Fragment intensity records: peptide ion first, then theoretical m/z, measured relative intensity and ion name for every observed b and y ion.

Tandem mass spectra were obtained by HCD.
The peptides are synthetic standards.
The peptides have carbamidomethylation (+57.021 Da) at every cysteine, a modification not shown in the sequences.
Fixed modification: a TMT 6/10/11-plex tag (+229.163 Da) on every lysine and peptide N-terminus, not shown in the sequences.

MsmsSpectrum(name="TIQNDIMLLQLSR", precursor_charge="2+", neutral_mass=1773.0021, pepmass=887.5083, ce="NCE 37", mz=[175.119, 262.151, 331.218, 375.235, 444.302, 503.294, 572.361, 616.378, 686.403, 729.462, 801.430, 860.502, 914.514, 973.586, 1045.555, 1088.613, 1158.639, 1202.656, 1271.723, 1330.715, 1399.782, 1443.799], relInt=[4099, 1200, 8999, 1300, 4700, 1500, 3201, 1700, 1300, 1400, 10000, 2200, 5298, 9502, 6899, 2000, 4399, 3101, 1899, 4099, 800, 3601], ion=["y1", "y2", "b1", "y3", "b2", "y4", "b3", "y5", "b4", "y6", "b5", "y7", "b6", "y8", "b7", "y9", "b8", "y10", "b9", "y11", "b10", "y12"])

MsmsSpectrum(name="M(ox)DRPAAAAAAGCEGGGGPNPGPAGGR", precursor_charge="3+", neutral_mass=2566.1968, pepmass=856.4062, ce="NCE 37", mz=[175.119, 229.130, 232.140, 289.162, 306.167, 360.199, 411.714, 440.225, 457.252, 479.753, 492.233, 497.247, 514.273, 515.271, 550.790, 586.308, 611.326, 614.819, 648.334, 694.834, 725.369, 759.356, 787.866, 816.377, 822.422, 844.888, 873.398, 879.443, 936.465, 978.946, 993.486, 1038.493, 1050.508, 1096.006, 1100.572, 1171.609, 1179.550, 1228.631, 1339.581, 1396.602, 1467.639, 1538.677, 1609.714, 1680.751], relInt=[811, 540, 405, 1081, 1081, 405, 270, 676, 2568, 405, 270, 405, 2297, 1487, 1351, 540, 10000, 811, 270, 540, 811, 811, 270, 270, 2297, 540, 676, 1351, 1351, 946, 1892, 1621, 5269, 676, 270, 270, 2433, 270, 946, 2028, 946, 540, 270, 135], ion=["y1", "y5^2+", "y2", "y3", "y7^2+", "y4", "y9^2+", "y10^2+", "y5", "b7^2+", "b2", "y12^2+", "y6", "b8^2+", "b9^2+", "b10^2+", "y7", "b11^2+", "b3", "b12^2+", "y8", "b13^2+", "b14^2+", "b15^2+", "y9", "b16^2+", "b17^2+", "y10", "y11", "b19^2+", "y12", "y24^2+", "y13", "y25^2+", "b9", "b10", "y14", "b11", "y15", "y16", "y17", "y18", "y19", "y20"])

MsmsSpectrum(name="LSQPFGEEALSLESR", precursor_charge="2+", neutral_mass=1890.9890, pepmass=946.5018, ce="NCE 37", mz=[175.119, 262.151, 343.254, 391.194, 430.286, 504.278, 558.345, 591.310, 655.398, 667.833, 704.394, 775.431, 802.466, 859.488, 904.473, 988.530, 1033.516, 1090.537, 1117.573, 1188.610, 1237.606, 1301.694, 1334.659, 1388.726, 1462.717, 1501.810, 1549.749, 1630.853, 1717.885], relInt=[3000, 6899, 7500, 700, 7002, 700, 10000, 1400, 500, 200, 800, 3000, 1801, 900, 2000, 1500, 600, 2000, 1600, 1600, 1000, 700, 7500, 400, 500, 100, 2600, 200, 600], ion=["y1", "y2", "b1", "y3", "b2", "y4", "b3", "y5", "b4", "y12^2+", "y6", "y7", "b5", "b6", "y8", "b7", "y9", "y10", "b8", "b9", "y11", "b10", "y12", "b11", "y13", "b12", "y14", "b13", "b14"])